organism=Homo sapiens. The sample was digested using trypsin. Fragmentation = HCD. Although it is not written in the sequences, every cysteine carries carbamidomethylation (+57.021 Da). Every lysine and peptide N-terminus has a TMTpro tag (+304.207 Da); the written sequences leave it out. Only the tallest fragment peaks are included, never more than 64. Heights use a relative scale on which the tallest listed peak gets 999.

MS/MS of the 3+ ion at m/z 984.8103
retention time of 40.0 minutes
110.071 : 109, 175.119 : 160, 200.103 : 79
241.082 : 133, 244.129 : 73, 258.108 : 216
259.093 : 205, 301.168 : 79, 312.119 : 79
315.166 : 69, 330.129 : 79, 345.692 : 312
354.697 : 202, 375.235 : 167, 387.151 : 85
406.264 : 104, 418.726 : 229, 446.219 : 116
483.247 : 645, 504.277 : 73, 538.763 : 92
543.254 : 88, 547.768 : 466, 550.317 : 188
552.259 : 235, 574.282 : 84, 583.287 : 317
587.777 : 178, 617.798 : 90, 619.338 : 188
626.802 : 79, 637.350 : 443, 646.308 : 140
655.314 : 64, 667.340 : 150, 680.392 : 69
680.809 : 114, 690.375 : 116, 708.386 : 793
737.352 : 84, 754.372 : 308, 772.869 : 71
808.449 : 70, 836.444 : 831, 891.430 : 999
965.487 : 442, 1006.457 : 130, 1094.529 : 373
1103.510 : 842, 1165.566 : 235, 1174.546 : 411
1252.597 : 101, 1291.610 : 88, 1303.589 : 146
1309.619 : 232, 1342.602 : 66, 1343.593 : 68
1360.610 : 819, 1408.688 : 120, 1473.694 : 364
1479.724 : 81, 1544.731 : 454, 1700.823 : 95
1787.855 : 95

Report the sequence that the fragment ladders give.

Precursor m/z 984.8103, charge 3+, neutral mass 2951.409 Da.

y-ion series, C-terminus onward, starting at 19.018 (water plus a proton):
y1 175.119: +156.101 = R
y3 375.235: +200.116 = a gap that could be L/I + S, or T + V
y4 504.277: +129.042 = E
y5 667.340: +163.063 = Y
y6 754.372: +87.032 = S
y7 891.430: +137.058 = H
y8 1006.457: +115.027 = D
y9 1103.510: +97.053 = P
y10 1174.546: +71.036 = A
y11 1303.589: +129.043 = E
y12 1360.610: +57.021 = G
y13 1473.694: +113.084 = L/I
y14 1544.731: +71.037 = A
y? 1700.823: +156.092 = a gap that could be R, or G + V
y? 1787.855: +87.032 = S
What remains between the final y ion and the whole peptide (MH+)? 1164.56 = an unresolved gap

Series: b; read from: N-terminus; start: a proton (1.007):
b1 406.264: +405.257 = T with the terminal +304.21
b3 550.317: +144.053 = a gap that could be G + S
b4 637.350: +87.033 = S
b5 708.386: +71.036 = A
b6 836.444: +128.058 = Q
b7 965.487: +129.043 = E
b8 1094.529: +129.042 = E
b9 1165.566: +71.037 = A
b10 1252.597: +87.031 = S
b11 1309.619: +57.022 = G
b12 1408.688: +99.069 = V
b13 1479.724: +71.036 = A

From these steps alone: T{144.053}SAQEEASGVALGEAPDHSYE{200.116}R. Mass does not tell L from I, so L stands for either.

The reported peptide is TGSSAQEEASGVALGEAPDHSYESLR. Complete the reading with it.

The gap of 144.053 is GS, calculated 144.053.
The gap of 200.116 is SL, calculated 200.116.
Peptide mass: 2951.407 Da (calculated).

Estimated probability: 0.99
Peaks accounted for:
891.430 y7
1103.510 y9
836.444 b6
1360.610 y12
708.386 b5
1544.731 y14
637.350 b4
965.487 b7
1174.546 y10
1094.529 b8
1473.694 y13
754.372 y6
1165.566 b9
552.259 y9(2+)
1309.619 b11
258.108 internal QE
259.093 internal EE
619.338 b4-H2O
550.317 b3
587.777 y10(2+)
375.235 y3
175.119 y1
667.340 y5
1303.589 y11
241.082 internal EE-H2O
1006.457 y8
1408.688 b12
446.219 y7(2+)
690.375 b5-H2O
680.809 y12(2+)
110.071 immonium H
406.264 b1
1252.597 b10
1787.855 y17
1700.823 y16
1291.610 b11-H2O
543.254 y9-H2O(2+)
387.151 internal QEE
737.352 y13(2+)
1479.724 b13
200.103 internal AQ
330.129 internal EEA
312.119 internal EEA-H2O
244.129 y4-NH3(2+)
504.277 y4
772.869 y14(2+)
808.449 a6
680.392 a5
315.166 internal ASGV
1343.593 y12-NH3
1342.602 y12-H2O